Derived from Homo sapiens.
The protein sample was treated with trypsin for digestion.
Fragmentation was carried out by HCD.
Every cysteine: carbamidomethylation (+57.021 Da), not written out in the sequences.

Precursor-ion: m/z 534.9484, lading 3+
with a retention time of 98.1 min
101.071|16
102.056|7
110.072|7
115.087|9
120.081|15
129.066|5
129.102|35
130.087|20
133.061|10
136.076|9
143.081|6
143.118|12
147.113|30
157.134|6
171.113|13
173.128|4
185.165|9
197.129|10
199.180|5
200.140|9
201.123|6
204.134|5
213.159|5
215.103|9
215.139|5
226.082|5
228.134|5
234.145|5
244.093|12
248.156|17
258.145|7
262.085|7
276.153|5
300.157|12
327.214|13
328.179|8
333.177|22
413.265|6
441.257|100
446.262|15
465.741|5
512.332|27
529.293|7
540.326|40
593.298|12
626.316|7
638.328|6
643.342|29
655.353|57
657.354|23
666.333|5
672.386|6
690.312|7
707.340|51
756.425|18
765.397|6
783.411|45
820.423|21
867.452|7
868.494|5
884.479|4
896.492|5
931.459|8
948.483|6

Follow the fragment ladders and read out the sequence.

The 3+ precursor ion, m/z 534.9484, has neutral mass 1601.823 Da.

The y ions, taken from the C-terminus, build up from water plus a proton (19.018):
y1 147.113: +128.095 = K
y2 276.153: +129.040 = E
y3 333.177: +57.024 = G
y4 446.262: +113.085 = L/I
y5 593.298: +147.036 = M(+15.99)
y6 707.340: +114.042 = N
y7 820.423: +113.083 = L/I
y8 948.483: +128.060 = Q
From the last y ion up to MH+: 654.35 = an unassigned stretch

Start at 1.007 (a proton) and follow the b series from the N-terminus:
b ion 327.214: +326.207 = an unassigned stretch
b ion 441.257: +114.043 = N
b ion 540.326: +99.069 = V
b ion 655.353: +115.027 = D
b ion 783.411: +128.058 = Q
b ion 896.492: +113.081 = L/I

Together the steps give <gap 326.207>NVDQLNM(ox)LGEK, with each open stretch written as its mass. Mass does not tell L from I, so L stands for either.

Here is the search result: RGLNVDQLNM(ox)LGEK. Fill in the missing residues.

326.207 = RGL (calculated 326.207)
Peptide mass: 1601.820 Da (calculated).

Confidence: 99%
Explained peaks:
ion	m/z
y1+ +K	147.113
y2+ +E	276.153
y3+ +G	333.177
y4+ +L	446.262
y5+ +M(ox)	593.298
y6+ +N	707.340
y7+ +L	820.423
y8+ +Q	948.483
b3+ +RGL	327.214
b4+ +N	441.257
b5+ +V	540.326
b6+ +D	655.353
b6++	328.179
b7+ +Q	783.411
b8+ +L	896.492
y1-H2O+	129.102
y1-NH3+	130.087
y2-H2O+	258.145
y6-CH4SO+	643.342
y6-NH3+	690.312
y7-CH4SO+	756.425
y8-CH4SO+	884.479
y8-NH3+	931.459
y8-H2O++	465.741
b6-NH3+	638.328
b7-H2O+	765.397
a4+	413.265
a5+	512.332
internal-GL-CO	143.118
internal-GL	171.113
internal-LN-CO	200.140
internal-VD	215.103
internal-LN	228.134
internal-DQ	244.093
internal-NM(ox)	262.085
internal-LGE	300.157
Imm-Q	101.071
Imm-E	102.056